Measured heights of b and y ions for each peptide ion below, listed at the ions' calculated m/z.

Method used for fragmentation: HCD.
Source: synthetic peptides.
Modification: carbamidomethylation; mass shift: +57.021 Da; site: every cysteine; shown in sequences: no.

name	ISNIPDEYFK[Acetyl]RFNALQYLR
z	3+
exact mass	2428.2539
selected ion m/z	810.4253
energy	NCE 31
175.119 | 3 "y1"; 201.123 | 3 "b2"; 315.166 | 16 "b3"; 428.250 | 3 "b4"
579.325 | 1 "y4"; 590.833 | 1 "y9(2+)"; 749.420 | 2 "y11(2+)"; 763.446 | 1 "y6"
830.952 | 5 "y12(2+)"; 877.489 | 1 "y7"; 895.473 | 19 "y13(2+)"; 952.986 | 5 "y14(2+)"
1001.513 | 100 "y15(2+)"; 1024.557 | 2 "y8"; 1058.055 | 4 "y16(2+)"; 1115.076 | 6 "y17(2+)"
1158.592 | 7 "y18(2+)"
//

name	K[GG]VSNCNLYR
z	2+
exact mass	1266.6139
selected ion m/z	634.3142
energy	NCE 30
175.119 | 5 "y1"; 338.182 | 6 "y2"; 342.214 | 12 "b2"; 429.246 | 5 "b3"
451.266 | 2 "y3"; 543.289 | 1 "b4"; 565.309 | 3 "y4"; 725.340 | 7 "y5"
839.383 | 11 "y6"; 926.415 | 100 "y7"; 930.446 | 2 "b7"; 1025.483 | 17 "y8"
1093.510 | 1 "b8"
//

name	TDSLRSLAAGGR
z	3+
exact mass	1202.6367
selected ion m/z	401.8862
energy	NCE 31
175.119 | 23 "y1"; 217.082 | 13 "b2"; 232.140 | 2 "y2"; 289.162 | 13 "y3"
360.199 | 21 "y4"; 394.230 | 4 "y8(2+)"; 431.236 | 21 "y5"; 450.772 | 10 "y9(2+)"
494.288 | 100 "y10(2+)"; 515.270 | 1 "b11(2+)"; 544.320 | 4 "y6"; 551.802 | 55 "y11(2+)"
573.299 | 2 "b5"; 631.352 | 8 "y7"; 660.331 | 4 "b6"; 773.415 | 2 "b7"
844.452 | 1 "b8"
//

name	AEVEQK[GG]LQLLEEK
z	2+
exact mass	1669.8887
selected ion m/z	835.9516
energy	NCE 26
147.113 | 21 "y1"; 201.087 | 47 "b2"; 276.155 | 45 "y2"; 300.155 | 32 "b3"
405.198 | 66 "y3"; 429.198 | 20 "b4"; 518.282 | 52 "y4"; 557.257 | 16 "b5"
621.856 | 26 "y9(2+)"; 631.366 | 64 "y5"; 686.378 | 54 "y10(2+)"; 735.912 | 100 "y11(2+)"
759.425 | 63 "y6"; 799.394 | 40 "b6"; 872.509 | 86 "y7"; 912.479 | 44 "b7"
1040.537 | 33 "b8"; 1114.647 | 77 "y8"; 1153.621 | 32 "b9"; 1242.705 | 43 "y9"
1266.705 | 44 "b10"; 1371.748 | 37 "y10"; 1395.748 | 24 "b11"; 1470.816 | 12 "y11"
1524.790 | 12 "b12"
//

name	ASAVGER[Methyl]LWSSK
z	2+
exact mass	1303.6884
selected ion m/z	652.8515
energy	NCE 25
147.113 | 24 "y1"; 230.114 | 42 "b3"; 234.145 | 25 "y2"; 321.177 | 20 "y3"
507.256 | 16 "y4"; 538.298 | 53 "y9(2+)"; 573.817 | 58 "y10(2+)"; 620.340 | 49 "y5"
798.447 | 24 "b8"; 976.521 | 100 "y8"; 984.526 | 41 "b9"; 1071.558 | 44 "b10"
1075.589 | 15 "y9"; 1158.590 | 67 "b11"
//

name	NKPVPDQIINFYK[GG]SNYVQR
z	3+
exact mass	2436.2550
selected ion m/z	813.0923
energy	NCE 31
175.119 | 19 "y1"; 243.145 | 35 "b2"; 303.178 | 21 "y2"; 326.177 | 1 "b6(2+)"
340.198 | 3 "b3"; 390.206 | 8 "b7(2+)"; 402.246 | 20 "y3"; 439.266 | 22 "b4"
446.748 | 6 "b8(2+)"; 503.290 | 2 "b9(2+)"; 504.765 | 13 "y7(2+)"; 560.311 | 5 "b10(2+)"
565.309 | 16 "y4"; 586.296 | 14 "y8(2+)"; 633.846 | 3 "b11(2+)"; 651.346 | 9 "b6"
659.831 | 12 "y9(2+)"; 679.352 | 26 "y5"; 716.852 | 6 "y10(2+)"; 766.384 | 100 "y6"
773.394 | 3 "y11(2+)"; 779.405 | 26 "b7"; 829.936 | 2 "y12(2+)"; 892.489 | 23 "b8"
893.965 | 3 "y13(2+)"; 951.479 | 2 "y14(2+)"; 1000.005 | 61 "y15(2+)"; 1005.573 | 9 "b9"
1008.522 | 51 "y7"; 1018.515 | 1 "b16(2+)"; 1049.539 | 4 "y16(2+)"; 1098.066 | 29 "y17(2+)"
1119.616 | 9 "b10"; 1171.585 | 36 "y8"; 1266.684 | 4 "b11"; 1318.654 | 19 "y9"
1429.747 | 4 "b12"; 1432.697 | 38 "y10"; 1545.781 | 17 "y11"; 1658.865 | 4 "y12"
//

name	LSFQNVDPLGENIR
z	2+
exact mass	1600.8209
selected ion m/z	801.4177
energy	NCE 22
175.119 | 8 "y1"; 201.123 | 3 "b2"; 288.203 | 3 "y2"; 348.192 | 2 "b3"
402.246 | 11 "y3"; 476.250 | 14 "b4"; 531.289 | 5 "y4"; 588.310 | 22 "y5"
590.293 | 13 "b5"; 627.826 | 17 "y11(2+)"; 689.362 | 32 "b6"; 701.360 | 37 "y12(2+)"
744.876 | 7 "y13(2+)"; 798.447 | 86 "y7"; 804.389 | 37 "b7"; 913.474 | 100 "y8"
1012.542 | 23 "y9"; 1014.525 | 8 "b9"; 1071.547 | 2 "b10"; 1126.585 | 29 "y10"
1200.589 | 3 "b11"; 1254.644 | 5 "y11"; 1314.632 | 2 "b12"; 1401.712 | 1 "y12"
1427.717 | 3 "b13"
//

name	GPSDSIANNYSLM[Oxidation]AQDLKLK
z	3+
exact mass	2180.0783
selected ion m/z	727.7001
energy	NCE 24
147.113 | 7 "y1"; 155.081 | 22 "b2"; 242.114 | 19 "b3"; 260.197 | 6 "y2"
357.140 | 24 "b4"; 388.292 | 3 "y3"; 444.173 | 11 "b5"; 481.771 | 5 "y8(2+)"
501.376 | 8 "y4"; 538.313 | 8 "y9(2+)"; 557.257 | 14 "b6"; 581.829 | 7 "y10(2+)"
616.403 | 5 "y5"; 628.294 | 6 "b7"; 663.360 | 4 "y11(2+)"; 720.382 | 9 "y12(2+)"
744.461 | 7 "y6"; 777.403 | 26 "y13(2+)"; 812.922 | 100 "y14(2+)"; 815.499 | 10 "y7"
856.380 | 3 "b9"; 869.464 | 42 "y15(2+)"; 912.980 | 55 "y16(2+)"; 962.534 | 13 "y8"
970.493 | 40 "y17(2+)"; 1014.009 | 74 "y18(2+)"; 1017.994 | 4 "b19(2+)"; 1075.618 | 5 "y9"
1106.475 | 2 "b11"; 1162.650 | 7 "y10"; 1325.713 | 2 "y11"; 1624.836 | 2 "y14"
//

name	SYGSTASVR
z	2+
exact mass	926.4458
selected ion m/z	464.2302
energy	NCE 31
175.119 | 5 "y1"; 251.103 | 12 "b2"; 308.124 | 4 "b3"; 361.219 | 4 "y3"
432.257 | 8 "y4"; 533.304 | 11 "y5"; 620.336 | 12 "y6"; 677.358 | 100 "y7"
840.421 | 1 "y8"
//

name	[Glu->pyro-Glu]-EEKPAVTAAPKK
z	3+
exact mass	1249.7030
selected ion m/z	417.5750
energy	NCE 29
147.113 | 7 "y1"; 186.634 | 4 "y3(2+)"; 222.152 | 6 "y4(2+)"; 241.082 | 1 "b2"
257.671 | 6 "y5(2+)"; 269.137 | 1 "b5(2+)"; 275.208 | 7 "y2"; 308.195 | 20 "y6(2+)"
357.729 | 1 "y7(2+)"; 369.195 | 11 "b7(2+)"; 372.261 | 80 "y3"; 404.714 | 1 "b8(2+)"
441.774 | 5 "y9(2+)"; 443.298 | 46 "y4"; 466.230 | 9 "b4"; 514.335 | 61 "y5"
537.267 | 100 "b5"; 552.806 | 1 "b11(2+)"; 615.382 | 60 "y6"; 636.335 | 62 "b6"
714.451 | 4 "y7"; 737.383 | 9 "b7"; 808.420 | 8 "b8"
//

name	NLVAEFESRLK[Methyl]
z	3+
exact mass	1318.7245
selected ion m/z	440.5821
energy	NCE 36
161.128 | 20 "y1"; 228.134 | 31 "b2"; 259.176 | 19 "y4(2+)"; 274.213 | 6 "y2"
327.203 | 11 "b3"; 397.232 | 65 "y6(2+)"; 398.240 | 4 "b4"; 461.753 | 39 "y7(2+)"
497.272 | 100 "y8(2+)"; 517.346 | 39 "y4"; 546.806 | 36 "y9(2+)"; 646.388 | 48 "y5"
793.457 | 70 "y6"; 922.499 | 41 "y7"; 993.536 | 37 "y8"
//

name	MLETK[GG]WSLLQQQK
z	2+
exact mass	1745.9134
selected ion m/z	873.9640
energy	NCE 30
147.113 | 7 "y1"; 245.132 | 31 "b2"; 275.171 | 11 "y2"; 374.174 | 18 "b3"
403.230 | 16 "y3"; 475.222 | 9 "b4"; 531.289 | 32 "y4"; 636.857 | 8 "y9(2+)"
644.373 | 34 "y5"; 687.380 | 18 "y10(2+)"; 717.360 | 15 "b5"; 751.902 | 7 "y11(2+)"
757.457 | 22 "y6"; 808.444 | 8 "y12(2+)"; 844.489 | 79 "y7"; 903.439 | 11 "b6"
990.471 | 4 "b7"; 1030.568 | 100 "y8"; 1103.555 | 5 "b8"; 1216.639 | 4 "b9"
1272.706 | 21 "y9"; 1344.698 | 3 "b10"; 1373.754 | 14 "y10"; 1502.796 | 10 "y11"
//

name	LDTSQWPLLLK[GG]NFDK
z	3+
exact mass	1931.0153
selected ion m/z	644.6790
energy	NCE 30
147.113 | 15 "y1"; 229.118 | 52 "b2"; 439.740 | 12 "y6(2+)"; 496.282 | 13 "y7(2+)"
523.251 | 26 "y4"; 545.257 | 8 "b5"; 601.351 | 62 "y9(2+)"; 694.390 | 42 "y10(2+)"
731.336 | 20 "b6"; 765.389 | 51 "y5"; 852.459 | 14 "y13(2+)"; 878.473 | 82 "y6"
991.557 | 61 "y7"; 1104.641 | 11 "y8"; 1201.694 | 100 "y9"; 1387.773 | 11 "y10"
//

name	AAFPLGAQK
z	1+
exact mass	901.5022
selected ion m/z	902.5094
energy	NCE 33
147.113 | 4 "y1"; 275.171 | 10 "y2"; 290.150 | 10 "b3"; 346.208 | 13 "y3"
387.203 | 9 "b4"; 403.230 | 41 "y4"; 500.287 | 2 "b5"; 516.314 | 6 "y5"
557.308 | 8 "b6"; 613.367 | 100 "y6"; 628.345 | 11 "b7"; 756.404 | 3 "b8"
760.435 | 20 "y7"; 831.472 | 2 "y8"
//